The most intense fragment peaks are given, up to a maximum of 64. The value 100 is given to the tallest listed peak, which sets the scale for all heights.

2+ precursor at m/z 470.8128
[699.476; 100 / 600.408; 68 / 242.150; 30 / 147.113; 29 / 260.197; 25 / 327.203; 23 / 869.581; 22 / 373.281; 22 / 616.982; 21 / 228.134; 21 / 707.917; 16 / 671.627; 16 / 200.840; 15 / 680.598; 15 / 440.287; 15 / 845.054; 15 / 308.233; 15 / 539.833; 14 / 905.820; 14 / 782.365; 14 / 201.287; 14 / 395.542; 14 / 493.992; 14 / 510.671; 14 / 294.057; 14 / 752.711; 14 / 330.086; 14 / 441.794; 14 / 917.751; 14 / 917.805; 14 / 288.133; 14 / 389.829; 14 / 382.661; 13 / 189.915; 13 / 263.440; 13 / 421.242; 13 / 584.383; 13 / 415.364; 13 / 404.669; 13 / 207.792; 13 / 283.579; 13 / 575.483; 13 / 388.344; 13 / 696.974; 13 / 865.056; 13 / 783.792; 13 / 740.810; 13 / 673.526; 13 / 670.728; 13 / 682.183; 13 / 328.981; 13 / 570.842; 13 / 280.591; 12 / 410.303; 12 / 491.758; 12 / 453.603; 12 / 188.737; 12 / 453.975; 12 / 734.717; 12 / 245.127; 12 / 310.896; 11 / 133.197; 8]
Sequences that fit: {"AGLVQVLLK": "near certain"}
Modified residues: none
Chemical formula: C44H81N11O11
Calculated mass: 939.6117 Da
Cleavages seen: 6 of 8
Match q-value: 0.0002
Precursor neutral mass: 939.611 Da
Matched peaks: 147.113 [y1] | 260.197 [y2] | 373.281 [y3] | 600.408 [y5] | 699.476 [y6] | 869.581 [y8] | 242.150 [b3] | 327.203 [int. VQV] | 440.287 [int. LVQV]

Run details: Sample from Chlamydomonas reinhardtii. Sample conditions: material: soluble secretome of mating gametes; extract: SDS-PAGE gel slice, tryptic digest. Protease used: trypsin. Source instrument: Orbitrap Fusion.